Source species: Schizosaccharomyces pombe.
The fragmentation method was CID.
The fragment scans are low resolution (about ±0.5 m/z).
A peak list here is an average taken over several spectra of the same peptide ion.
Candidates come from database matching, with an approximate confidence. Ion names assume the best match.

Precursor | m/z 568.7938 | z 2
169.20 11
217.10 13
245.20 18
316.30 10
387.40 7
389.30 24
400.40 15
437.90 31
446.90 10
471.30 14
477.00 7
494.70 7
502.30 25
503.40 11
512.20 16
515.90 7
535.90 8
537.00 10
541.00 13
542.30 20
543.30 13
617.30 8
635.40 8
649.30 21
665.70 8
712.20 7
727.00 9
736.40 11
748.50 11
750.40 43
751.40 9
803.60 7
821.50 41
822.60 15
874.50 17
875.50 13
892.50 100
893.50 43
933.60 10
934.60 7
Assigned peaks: y_4 = 389.30, y_5 = 502.30, y_6 = 649.30, y_7 = 750.40, y_8 = 821.50, y_9 = 892.50, y_9²⁺ = 446.90, b_2 = 245.20, b_3 = 316.30, b_4 = 387.40, b_6 = 635.40, b_7 = 748.50, b_9 = 933.60, y_8-H2O = 803.60, y_9-H2O = 874.50, y_9-H2O²⁺ = 437.90, b_6-H2O = 617.30, a_2 = 217.10, y_5 13C = 503.40, y_7 13C = 751.40, y_8 13C = 822.60, y_9 13C = 893.50, b_9 13C = 934.60
Interpretation: LMAATM(+15.99)IGQGK, 99%
Modified residues: oxidation on M6
Formula: C47H85N13O15S2
Calculated mass: 1135.5730 Da
Explained intensity: 72%
Protein match: Probable delta-1-pyrroline-5-carboxylate dehydrogenase (SPBC24C6.04, O74766)
Species: Schizosaccharomyces pombe
Residues the ladder does not order: L1-M2, G8-Q9, G10-K11